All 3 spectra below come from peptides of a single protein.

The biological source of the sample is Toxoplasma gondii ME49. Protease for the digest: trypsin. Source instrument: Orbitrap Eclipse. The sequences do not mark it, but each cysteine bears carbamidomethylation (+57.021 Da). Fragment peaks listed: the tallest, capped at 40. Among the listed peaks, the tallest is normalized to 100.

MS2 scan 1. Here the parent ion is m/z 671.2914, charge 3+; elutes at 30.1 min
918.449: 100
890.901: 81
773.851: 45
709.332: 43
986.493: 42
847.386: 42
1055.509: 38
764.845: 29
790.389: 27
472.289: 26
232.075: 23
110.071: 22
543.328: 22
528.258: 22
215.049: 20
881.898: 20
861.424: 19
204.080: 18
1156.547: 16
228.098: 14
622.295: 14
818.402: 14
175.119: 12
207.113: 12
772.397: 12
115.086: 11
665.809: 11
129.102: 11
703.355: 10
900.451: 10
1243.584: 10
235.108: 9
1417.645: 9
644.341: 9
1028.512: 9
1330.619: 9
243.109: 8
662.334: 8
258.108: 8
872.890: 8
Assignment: ACSFESSSTHGASCPLASR - 99%
Identified fragments: y(9) (918.45), y(17)++ (890.90), y(15)++ (773.85), y(14)++ (709.33), y(16)++ (847.39), y(10) (1055.51), y(15)-H2O++ (764.85), y(7) (790.39), b(2) (232.08), imm(H) (110.07), y(5) (543.33), y(10)++ (528.26), y(17)-H2O++ (881.90), y(8) (861.42), a(2) (204.08), y(11) (1156.55), y(12)++ (622.30), y(1) (175.12), SF-CO internal (207.11), y(13)++ (665.81), y(6) (703.36), y(9)-H2O (900.45), y(12) (1243.58), SF internal (235.11), y(14) (1417.65), y(13) (1330.62)

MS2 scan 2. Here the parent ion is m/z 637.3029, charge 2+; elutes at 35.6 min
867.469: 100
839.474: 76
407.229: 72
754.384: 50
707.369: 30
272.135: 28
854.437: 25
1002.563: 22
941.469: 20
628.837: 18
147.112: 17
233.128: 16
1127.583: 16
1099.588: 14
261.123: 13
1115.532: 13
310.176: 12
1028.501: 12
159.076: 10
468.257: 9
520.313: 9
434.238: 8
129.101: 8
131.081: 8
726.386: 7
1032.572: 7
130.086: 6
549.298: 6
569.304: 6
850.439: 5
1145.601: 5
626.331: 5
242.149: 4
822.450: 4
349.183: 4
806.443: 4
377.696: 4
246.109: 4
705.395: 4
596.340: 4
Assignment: SASSSFASSLSSR - 99%
Identified fragments: y(7) (707.37), y(8) (854.44), y(9) (941.47), y(11) (1115.53), y(10) (1028.50), b(2) (159.08), a(2) (131.08), y(5) (549.30), y(3) (349.18), b(3) (246.11)
Probable second peptide in the scan: RDPVTGQLPYK (2+, m/z 637.35): y(1) (147.11), b(2) (272.14), y(2) (310.18), y(3) (407.23), b(4) (468.26), y(4) (520.31), b(5) (569.30), b(6) (626.33), y(6) (705.40), b(7) (754.38), y(7) (806.44), b(8) (867.47), y(9) (1002.56), b(10) (1127.58)

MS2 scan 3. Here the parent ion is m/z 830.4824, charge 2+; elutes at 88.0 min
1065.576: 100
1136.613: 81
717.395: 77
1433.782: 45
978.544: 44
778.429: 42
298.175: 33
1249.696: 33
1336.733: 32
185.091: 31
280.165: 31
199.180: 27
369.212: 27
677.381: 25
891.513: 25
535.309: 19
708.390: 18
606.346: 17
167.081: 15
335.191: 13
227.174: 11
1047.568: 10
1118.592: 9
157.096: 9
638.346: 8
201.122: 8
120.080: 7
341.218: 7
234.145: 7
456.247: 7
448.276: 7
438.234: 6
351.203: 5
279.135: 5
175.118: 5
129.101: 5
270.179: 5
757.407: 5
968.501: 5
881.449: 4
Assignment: LLPSLASSLTAASLTSK - 99%
Identified fragments: y(11) (1065.58), y(12) (1136.61), y(15)++ (717.40), y(15) (1433.78), y(10) (978.54), y(8) (778.43), LPS internal (298.18), y(13) (1249.70), y(14) (1336.73), PS internal (185.09), LPS-H2O internal (280.17), a(2) (199.18), PSLA internal (369.21), y(7) (677.38), y(9) (891.51), y(5) (535.31), y(15)-H2O++ (708.39), y(6) (606.35), PS-H2O internal (167.08), y(3) (335.19), b(2) (227.17), y(11)-H2O (1047.57), PS-CO internal (157.10), SL internal (201.12), y(2) (234.15), PSLAS internal (456.25), y(4) (448.28), y(1)-H2O (129.10)

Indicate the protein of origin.
Tyrosine kinase-like (TKL) protein (TGME49_301270, A0A125YK18).